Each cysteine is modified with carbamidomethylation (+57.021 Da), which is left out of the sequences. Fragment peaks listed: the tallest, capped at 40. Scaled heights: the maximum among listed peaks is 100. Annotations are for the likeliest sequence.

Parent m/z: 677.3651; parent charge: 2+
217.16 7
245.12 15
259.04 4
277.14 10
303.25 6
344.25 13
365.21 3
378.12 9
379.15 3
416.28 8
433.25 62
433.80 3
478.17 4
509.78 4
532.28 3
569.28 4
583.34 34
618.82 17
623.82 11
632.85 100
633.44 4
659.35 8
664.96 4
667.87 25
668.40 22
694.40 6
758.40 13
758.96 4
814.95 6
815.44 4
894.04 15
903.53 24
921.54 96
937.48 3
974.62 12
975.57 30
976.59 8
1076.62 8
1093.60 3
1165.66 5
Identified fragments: y4 at 433.25; y5 +V at 532.28; y10 at 1093.60; b8 at 921.54; b9²⁺ +P at 509.78; b10 +F at 1165.66; b10²⁺ at 583.34; b11²⁺ +V at 632.85; y4-NH3 at 416.28; b8-H2O at 903.53; p-H2O²⁺ at 668.40
What it could be:
1. IFLHHSSVPFVA [0.99]
Elemental formula: C66H96N16O15; Precursor error: -6.2 ppm; Backbone bonds with an ion: 6 of 11

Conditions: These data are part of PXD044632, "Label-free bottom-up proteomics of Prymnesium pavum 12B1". The sample material stems from Prymnesium parvum. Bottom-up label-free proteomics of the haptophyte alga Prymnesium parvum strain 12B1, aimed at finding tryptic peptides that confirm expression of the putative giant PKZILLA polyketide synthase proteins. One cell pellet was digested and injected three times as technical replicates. Experimental condition: strain: 12B1; material: lyophilized cell pellet; extract: tryptic peptides (urea/SDS lysate). The protein sample was treated with trypsin for digestion. Run on Orbitrap Fusion, fragmented with CID. Fragments were measured at unit resolution, so match them within 0.5 m/z.